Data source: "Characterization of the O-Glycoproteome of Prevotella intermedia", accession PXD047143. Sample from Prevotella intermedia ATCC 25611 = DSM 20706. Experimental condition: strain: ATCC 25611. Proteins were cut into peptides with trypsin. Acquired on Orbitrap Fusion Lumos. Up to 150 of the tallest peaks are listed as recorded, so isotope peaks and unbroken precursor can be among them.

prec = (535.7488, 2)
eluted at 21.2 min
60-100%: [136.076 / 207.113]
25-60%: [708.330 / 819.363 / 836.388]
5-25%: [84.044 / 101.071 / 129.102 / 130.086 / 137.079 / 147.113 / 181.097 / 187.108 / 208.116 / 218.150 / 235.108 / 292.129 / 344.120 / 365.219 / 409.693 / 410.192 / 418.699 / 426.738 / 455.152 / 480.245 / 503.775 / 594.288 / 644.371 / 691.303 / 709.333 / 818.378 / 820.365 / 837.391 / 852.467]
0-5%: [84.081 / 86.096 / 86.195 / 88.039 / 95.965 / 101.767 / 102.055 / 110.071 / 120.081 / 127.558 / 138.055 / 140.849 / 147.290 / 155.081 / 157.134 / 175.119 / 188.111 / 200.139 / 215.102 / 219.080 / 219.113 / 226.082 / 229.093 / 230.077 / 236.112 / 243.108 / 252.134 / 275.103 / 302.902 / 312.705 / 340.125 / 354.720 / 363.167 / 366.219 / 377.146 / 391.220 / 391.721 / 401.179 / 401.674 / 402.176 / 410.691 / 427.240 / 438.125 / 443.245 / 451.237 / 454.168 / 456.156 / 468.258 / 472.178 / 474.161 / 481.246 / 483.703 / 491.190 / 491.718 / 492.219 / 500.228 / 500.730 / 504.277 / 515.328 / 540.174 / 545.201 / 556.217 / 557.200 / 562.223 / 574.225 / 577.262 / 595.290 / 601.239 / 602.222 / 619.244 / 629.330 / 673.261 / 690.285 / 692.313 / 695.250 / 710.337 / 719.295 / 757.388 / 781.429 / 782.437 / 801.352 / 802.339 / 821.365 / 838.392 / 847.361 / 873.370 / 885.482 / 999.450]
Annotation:
147.113: y1
218.150: y2
365.219: y3
480.245: y4
594.288: y5
708.330: y6
836.388: y7
418.699: y7^2+
999.450: y8
500.228: y8^2+
235.108: b2
363.167: b3
129.102: y1-18
130.086: y1-17
200.139: y2-18
577.262: y5-17
691.303: y6-17
818.378: y7-18
819.363: y7-17
409.693: y7-18^2+
491.718: y8-17^2+
574.225: b5-17
207.113: a2
219.113: int. FA
229.093: int. NN
230.077: int. ND
243.108: int. QN
292.129: int. YQ
344.120: int. NND
377.146: int. NDF
472.178: int. QNND
491.190: int. NNDF
84.044: imm Q-17
84.081: imm K-17
88.039: imm D
101.071: imm Q
120.081: imm F
136.076: imm Y
137.079: imm Y isotope
208.116: a2 isotope
236.112: b2 isotope
366.219: y3 isotope
410.192: y7-18^2+ isotope
410.691: y7-18^2+ 2nd isotope
481.246: y4 isotope
492.219: y8-17^2+ isotope
500.730: y8^2+ isotope
595.290: y5 isotope
692.313: y6-17 isotope
709.333: y6 isotope
710.337: y6 2nd isotope
820.365: y7-17 isotope
821.365: y7-17 2nd isotope
837.391: y7 isotope
838.392: y7 2nd isotope
Candidate peptides: {"AYQNNDFAK": "99%"}
Theoretical neutral mass: 1069.4829 Da
Matched intensity: 78%
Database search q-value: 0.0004
Specificity: one end was not made by the enzyme
Order not shown by the fragments: none